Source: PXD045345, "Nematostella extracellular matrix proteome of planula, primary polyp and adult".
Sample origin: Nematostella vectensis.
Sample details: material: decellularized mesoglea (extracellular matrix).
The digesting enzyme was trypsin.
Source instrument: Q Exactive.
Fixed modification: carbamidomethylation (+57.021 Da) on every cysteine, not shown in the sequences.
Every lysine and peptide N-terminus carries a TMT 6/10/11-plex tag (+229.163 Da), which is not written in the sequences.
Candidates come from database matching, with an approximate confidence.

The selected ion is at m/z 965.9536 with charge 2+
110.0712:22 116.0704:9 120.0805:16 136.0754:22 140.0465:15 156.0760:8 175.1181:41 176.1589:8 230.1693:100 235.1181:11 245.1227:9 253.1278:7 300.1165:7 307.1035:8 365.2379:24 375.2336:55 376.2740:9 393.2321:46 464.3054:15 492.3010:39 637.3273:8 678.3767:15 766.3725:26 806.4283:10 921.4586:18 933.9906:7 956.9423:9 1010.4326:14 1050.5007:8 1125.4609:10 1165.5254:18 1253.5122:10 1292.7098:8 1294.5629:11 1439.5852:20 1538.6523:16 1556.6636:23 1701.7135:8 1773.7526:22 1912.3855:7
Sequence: YVWQDEDEFDISR, probability 0.99
Formula: C84[13C]4H124N19[15N]O29
Precursor error: -1.1 ppm
Bonds covered: 10 of 12
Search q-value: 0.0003
Source protein: Uncharacterized protein (NEMVEDRAFT_v1g206749, A7S4N5)
Location: 124-136
Protein's organism: Nematostella vectensis
Neutral mass: 1929.893 Da
Residues the ladder does not order: F9-D10, I11-S12
Matched peaks: 175.1181 y1 +R; 375.2336 y3 +IS; 637.3273 y5 +FD; 766.3725 y6 +E; 1010.4326 y8 +ED; 1125.4609 y9 +D; 1253.5122 y10 +Q; 1439.5852 y11 +W; 1538.6523 y12 +V; 393.2321 b1 +Y; 492.3010 b2 +V; 678.3767 b3 +W; 806.4283 b4 +Q; 921.4586 b5 +D; 1050.5007 b6 +E; 1165.5254 b7 +D; 1294.5629 b8 +E; 1556.6636 b10 +FD; 245.1227 y2-NH3; 365.2379 a1; 464.3054 a2; 956.9423 prec-H2O^2+; 120.0805 imm. F; 136.0754 imm. Y; 230.1693 cleaved tag